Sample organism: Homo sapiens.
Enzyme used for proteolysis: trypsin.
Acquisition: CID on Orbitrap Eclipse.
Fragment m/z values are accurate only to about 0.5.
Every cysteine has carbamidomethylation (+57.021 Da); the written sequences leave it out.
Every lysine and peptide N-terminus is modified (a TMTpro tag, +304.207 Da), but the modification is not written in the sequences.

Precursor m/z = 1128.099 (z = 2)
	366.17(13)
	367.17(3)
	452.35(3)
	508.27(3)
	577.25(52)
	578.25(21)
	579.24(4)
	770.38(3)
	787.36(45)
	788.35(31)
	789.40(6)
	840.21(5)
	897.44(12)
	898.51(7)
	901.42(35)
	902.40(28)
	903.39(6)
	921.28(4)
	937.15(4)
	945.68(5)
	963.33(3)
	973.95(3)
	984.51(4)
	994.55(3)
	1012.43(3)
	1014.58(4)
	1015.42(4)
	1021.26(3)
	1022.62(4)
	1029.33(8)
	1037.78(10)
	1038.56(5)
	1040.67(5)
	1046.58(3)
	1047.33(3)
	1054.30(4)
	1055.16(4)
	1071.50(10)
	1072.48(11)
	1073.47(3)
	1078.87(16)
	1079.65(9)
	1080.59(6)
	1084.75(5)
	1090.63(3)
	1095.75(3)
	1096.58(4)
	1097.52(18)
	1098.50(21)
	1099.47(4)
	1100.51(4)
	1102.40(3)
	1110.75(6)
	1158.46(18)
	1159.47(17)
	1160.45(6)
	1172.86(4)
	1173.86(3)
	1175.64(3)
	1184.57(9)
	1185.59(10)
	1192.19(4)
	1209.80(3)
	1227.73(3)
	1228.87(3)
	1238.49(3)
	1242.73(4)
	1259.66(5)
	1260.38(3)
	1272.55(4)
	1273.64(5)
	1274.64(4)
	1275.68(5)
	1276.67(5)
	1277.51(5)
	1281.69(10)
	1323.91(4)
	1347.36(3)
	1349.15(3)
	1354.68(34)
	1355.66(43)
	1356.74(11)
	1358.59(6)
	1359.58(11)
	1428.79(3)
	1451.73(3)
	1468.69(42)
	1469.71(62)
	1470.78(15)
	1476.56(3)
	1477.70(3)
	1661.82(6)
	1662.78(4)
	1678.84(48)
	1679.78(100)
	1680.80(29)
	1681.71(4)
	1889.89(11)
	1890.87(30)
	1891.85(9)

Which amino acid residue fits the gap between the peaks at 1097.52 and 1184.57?
It works out to 87.05, which fits serine (S) (residue mass 87.03).

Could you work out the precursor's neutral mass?
2254.183 Da, i.e. (m/z − 1.00728) × 2.

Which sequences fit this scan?
FSTSGLSISGLNPLPNPSY
Confidence: 0.99

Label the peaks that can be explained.
366.17	y3
577.25	y5
787.36	y7
901.42	y8
1014.58	y9
1071.50	y10
1158.46	y11
1358.59	y13
452.35	b1
897.44	b6
984.51	b7
1097.52	b8
1184.57	b9
1354.68	b11
1468.69	b12
1678.84	b14
1889.89	b16
770.38	y7-NH3
1451.73	b12-NH3
1661.82	b14-NH3
367.17	y3+i
578.25	y5+i
898.51	b6+i
1662.78	b14-NH3+i

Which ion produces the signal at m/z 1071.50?
m/z 1071.50 is identified as y10, representing the last 10 residues (GLNPLPNPSY), charge 1+.

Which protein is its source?
Alpha-internexin (INA, Q16352), residues 407 to 425.

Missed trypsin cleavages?
Missed sites: 0.

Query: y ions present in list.
y3, y5, y7, y8, y9, y10, y11 and y13.